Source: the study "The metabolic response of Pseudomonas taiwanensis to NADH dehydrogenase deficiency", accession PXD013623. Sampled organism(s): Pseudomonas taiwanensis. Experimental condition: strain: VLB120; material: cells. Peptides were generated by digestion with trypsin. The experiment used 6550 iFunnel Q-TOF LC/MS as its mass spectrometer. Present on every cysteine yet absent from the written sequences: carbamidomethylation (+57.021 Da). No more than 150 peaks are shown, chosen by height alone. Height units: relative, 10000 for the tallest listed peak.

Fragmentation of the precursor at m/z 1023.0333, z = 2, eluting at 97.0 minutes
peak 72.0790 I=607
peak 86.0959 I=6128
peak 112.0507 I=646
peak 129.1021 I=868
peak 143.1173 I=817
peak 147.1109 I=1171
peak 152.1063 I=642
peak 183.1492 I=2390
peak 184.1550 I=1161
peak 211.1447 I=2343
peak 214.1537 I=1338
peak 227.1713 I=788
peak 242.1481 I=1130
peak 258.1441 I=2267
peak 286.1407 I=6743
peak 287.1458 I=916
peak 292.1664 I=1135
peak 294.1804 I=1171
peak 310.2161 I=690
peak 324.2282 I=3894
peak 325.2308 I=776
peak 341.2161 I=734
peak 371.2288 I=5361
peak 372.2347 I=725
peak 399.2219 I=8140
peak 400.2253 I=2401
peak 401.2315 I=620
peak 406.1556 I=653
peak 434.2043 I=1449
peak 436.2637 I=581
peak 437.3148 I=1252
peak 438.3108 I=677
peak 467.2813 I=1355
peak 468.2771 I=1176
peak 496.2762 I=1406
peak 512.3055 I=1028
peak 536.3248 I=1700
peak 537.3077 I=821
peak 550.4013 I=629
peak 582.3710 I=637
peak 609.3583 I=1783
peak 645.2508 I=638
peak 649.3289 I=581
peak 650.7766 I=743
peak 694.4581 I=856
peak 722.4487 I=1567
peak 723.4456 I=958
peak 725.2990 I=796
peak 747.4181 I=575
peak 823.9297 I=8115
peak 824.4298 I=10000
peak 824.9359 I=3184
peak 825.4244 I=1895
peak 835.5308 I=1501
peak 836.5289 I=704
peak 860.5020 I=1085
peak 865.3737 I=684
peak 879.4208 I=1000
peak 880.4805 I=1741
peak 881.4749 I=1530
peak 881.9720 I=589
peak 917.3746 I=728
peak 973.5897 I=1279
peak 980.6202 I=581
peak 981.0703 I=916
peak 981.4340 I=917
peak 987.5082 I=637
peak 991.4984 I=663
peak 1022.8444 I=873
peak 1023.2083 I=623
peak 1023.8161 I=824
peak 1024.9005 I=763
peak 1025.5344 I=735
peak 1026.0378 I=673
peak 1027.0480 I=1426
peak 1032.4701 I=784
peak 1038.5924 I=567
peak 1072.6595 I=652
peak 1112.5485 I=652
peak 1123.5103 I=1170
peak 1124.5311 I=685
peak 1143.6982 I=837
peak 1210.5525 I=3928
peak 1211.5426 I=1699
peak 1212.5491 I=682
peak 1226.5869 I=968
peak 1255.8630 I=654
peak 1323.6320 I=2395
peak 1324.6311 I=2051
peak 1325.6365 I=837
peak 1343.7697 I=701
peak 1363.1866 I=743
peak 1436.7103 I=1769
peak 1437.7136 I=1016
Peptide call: N[Deamidated]GLLPIILSDEEVDELFK [almost certain, 98%]
Molecular formula: C93H149N19O32; Monoisotopic mass: 2044.0616 Da; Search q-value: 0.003; From protein: 3-isopropylmalate dehydratase small subunit (leuD, A0ABR6VD09); Precursor neutral mass: 2044.052 Da; Residues the ladder does not order: N1-L3, D10-L16
Fragment matches: [(147.1109, "y1"), (294.1804, "y2"), (1123.5103, "y9"), (1210.5525, "y10"), (1323.6320, "y11"), (1436.7103, "y12"), (823.9297, "y14(2+)"), (880.4805, "y15(2+)"), (286.1407, "b3"), (399.2219, "b4"), (496.2762, "b5"), (609.3583, "b6"), (722.4487, "b7"), (835.5308, "b8"), (129.1021, "y1-H2O"), (258.1441, "a3"), (371.2288, "a4"), (183.1492, "LP-CO internal"), (211.1447, "LP internal"), (324.2282, "LLP internal"), (437.3148, "LLPI internal"), (72.0790, "immonium V"), (86.0959, "immonium L/I"), (287.1458, "b3 M+1"), (325.2308, "LLP internal M+1"), (372.2347, "a4 M+1"), (400.2253, "b4 M+1"), (401.2315, "b4 M+2"), (723.4456, "b7 M+1"), (824.4298, "y14(2+) M+1"), (824.9359, "y14(2+) M+2"), (836.5289, "b8 M+1"), (1324.6311, "y11 M+1"), (1325.6365, "y11 M+2"), (1437.7136, "y12 M+1")]